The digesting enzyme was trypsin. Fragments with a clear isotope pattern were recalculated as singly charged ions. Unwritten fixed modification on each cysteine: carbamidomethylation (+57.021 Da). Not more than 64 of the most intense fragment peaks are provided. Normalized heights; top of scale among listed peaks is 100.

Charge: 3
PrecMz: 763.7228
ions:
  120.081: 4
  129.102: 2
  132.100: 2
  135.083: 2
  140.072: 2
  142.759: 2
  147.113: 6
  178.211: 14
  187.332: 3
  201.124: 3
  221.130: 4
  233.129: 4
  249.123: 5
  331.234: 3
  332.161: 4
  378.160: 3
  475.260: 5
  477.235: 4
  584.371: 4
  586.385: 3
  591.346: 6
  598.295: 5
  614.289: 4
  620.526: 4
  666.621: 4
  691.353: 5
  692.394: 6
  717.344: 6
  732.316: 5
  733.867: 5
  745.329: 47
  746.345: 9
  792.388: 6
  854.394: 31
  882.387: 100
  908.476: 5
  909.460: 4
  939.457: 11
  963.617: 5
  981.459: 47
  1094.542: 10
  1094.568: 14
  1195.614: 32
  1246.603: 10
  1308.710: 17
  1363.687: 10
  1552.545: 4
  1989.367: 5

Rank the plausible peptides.
DRVENMHVITSVTDTPYAIK
How sure: 99%

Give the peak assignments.
b7 at 882.387, b8 at 981.459, b6 at 745.329, y11 at 1195.614, a7 at 854.394, y12 at 1308.710, y10 at 1094.568, b12-18 at 1363.687, b9 at 1094.542, y6 at 692.394, y5 at 591.346, y1 at 147.113, y8 at 908.476, b10^2 at 598.295, b12^2 at 691.353, PYA internal at 332.161, b5 at 614.289, y3 at 331.234, VT internal at 201.124, y1-18 at 129.102

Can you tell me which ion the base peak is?
That peak, m/z 882.387, is b7: the first 7 residues (DRVENMH), charge 1+.

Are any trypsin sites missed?
Cleavage did not occur after R2; the total is 1.

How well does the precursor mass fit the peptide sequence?
Theory gives m/z 763.7230; the error is then -0.2 ppm.

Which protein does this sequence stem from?
Uncharacterized protein LOC113495654 isoform X1 (LOC113495654, A0A7E5VQ58, Trichoplusia ni), residues 204 to 223.